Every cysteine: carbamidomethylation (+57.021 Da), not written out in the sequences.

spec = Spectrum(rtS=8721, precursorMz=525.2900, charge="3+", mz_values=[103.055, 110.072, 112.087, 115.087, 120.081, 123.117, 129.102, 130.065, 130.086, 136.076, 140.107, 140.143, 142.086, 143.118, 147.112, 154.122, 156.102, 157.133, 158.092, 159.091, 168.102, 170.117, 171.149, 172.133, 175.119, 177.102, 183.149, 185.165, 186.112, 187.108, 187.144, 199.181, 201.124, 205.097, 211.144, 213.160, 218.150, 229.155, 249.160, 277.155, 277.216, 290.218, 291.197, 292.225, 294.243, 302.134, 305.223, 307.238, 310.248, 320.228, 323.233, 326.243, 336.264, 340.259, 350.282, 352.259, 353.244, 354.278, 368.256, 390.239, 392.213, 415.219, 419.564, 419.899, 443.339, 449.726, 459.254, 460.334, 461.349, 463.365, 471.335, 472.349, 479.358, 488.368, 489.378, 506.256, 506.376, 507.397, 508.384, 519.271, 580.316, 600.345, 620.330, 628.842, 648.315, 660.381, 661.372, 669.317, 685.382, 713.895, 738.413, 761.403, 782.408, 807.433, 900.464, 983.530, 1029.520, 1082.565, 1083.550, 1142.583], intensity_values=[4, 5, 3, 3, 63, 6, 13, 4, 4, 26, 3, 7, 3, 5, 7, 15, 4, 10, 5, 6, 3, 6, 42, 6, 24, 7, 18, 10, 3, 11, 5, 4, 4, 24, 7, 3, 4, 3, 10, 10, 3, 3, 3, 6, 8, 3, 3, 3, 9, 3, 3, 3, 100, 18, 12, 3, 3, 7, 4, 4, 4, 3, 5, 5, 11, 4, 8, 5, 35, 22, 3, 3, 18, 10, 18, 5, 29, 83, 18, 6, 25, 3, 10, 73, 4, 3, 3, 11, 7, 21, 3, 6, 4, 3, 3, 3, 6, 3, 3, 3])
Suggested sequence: FGLPLERLECIAR
Match confidence: very strong, 99%
Modified residues: only the fixed ones | Precursor mass error: +2.2 ppm | Bond coverage: 9 of 12 | Protein: Chromodomain-helicase-DNA-binding protein 2 (CHD2, O14647) | Measured neutral mass: 1572.848 Da | Order not shown by the fragments: L5-E6, C10-A12
Annotation:
imm R-NH3: 112.087
imm F: 120.081
y1-NH3: 158.092
y1: 175.119
a2: 177.102
b2: 205.097
y10 3+: 419.564
y10 3+ 13C: 419.899
y7 2+: 459.254
y4: 519.271
y9 2+: 580.316
y10-NH3 2+: 620.330
y10 2+: 628.842
y5: 648.315
y11 2+: 685.382
y12 2+: 713.895
PLERLE internal: 738.413
y6: 761.403
y7-NH3: 900.464
y8-NH3: 1029.520

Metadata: Sample organism: Homo sapiens. The sample: material: peripheral blood mononuclear cells; treatment: inflammatory stimulation; extract: nuclear proteins; method: Q Exactive LC-MS/MS. Digestion: trypsin. Precursors were fragmented using HCD.